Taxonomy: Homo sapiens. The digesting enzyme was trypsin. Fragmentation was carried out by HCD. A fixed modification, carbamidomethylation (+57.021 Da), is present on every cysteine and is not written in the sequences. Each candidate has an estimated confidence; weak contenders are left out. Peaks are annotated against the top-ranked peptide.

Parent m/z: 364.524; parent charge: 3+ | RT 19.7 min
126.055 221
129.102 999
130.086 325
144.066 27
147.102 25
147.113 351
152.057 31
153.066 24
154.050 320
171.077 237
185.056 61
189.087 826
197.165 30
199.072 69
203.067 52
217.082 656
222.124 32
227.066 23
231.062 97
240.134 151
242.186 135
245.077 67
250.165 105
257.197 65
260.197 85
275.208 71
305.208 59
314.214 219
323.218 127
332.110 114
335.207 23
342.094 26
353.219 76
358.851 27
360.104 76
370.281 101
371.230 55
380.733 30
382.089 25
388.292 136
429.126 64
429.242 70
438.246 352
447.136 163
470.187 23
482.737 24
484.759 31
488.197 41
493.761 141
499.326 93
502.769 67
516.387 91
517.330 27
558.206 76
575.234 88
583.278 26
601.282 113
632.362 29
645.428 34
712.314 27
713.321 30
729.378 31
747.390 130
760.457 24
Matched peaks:
- y1 +K, 147.113
- y2 +K, 275.208
- y3 +L, 388.292
- y4 +K, 516.387
- y5 +E, 645.428
- y5(2+), 323.218
- y6 +D, 760.457
- y6(2+), 380.733
- y7(2+) +D, 438.246
- y8(2+) +E, 502.769
- b2 +SE, 217.082
- b3 +D, 332.110
- b4 +D, 447.136
- y1-H2O, 129.102
- y1-NH3, 130.086
- y2-H2O, 257.197
- y3-H2O, 370.281
- y5-H2O(2+), 314.214
- y7-H2O(2+), 429.242
- y8-H2O(2+), 493.761
- b2-H2O, 199.072
- b4-H2O, 429.126
- a2, 189.087
- prec-NH3(3+), 358.851
- int DD-CO, 203.067
- int ED-H2O, 227.066
- int DD, 231.062
- int KL, 242.186
- int ED, 245.077
- int EDD-H2O, 342.094
- int EKL-H2O, 353.219
- int EDD, 360.104
- int EKL, 371.230
- int DDEK, 488.197
- int EKLK, 499.326
Peptide call: SEDDEKLKK - 99%
Elemental formula: C45H78N12O19; Theoretical neutral mass: 1090.5506 Da; Matched intensity: 74%; Source protein: SAP domain-containing ribonucleoprotein (SARNP, P82979); Residues: 168-176; Organism: Homo sapiens; Precursor neutral mass: 1090.550 Da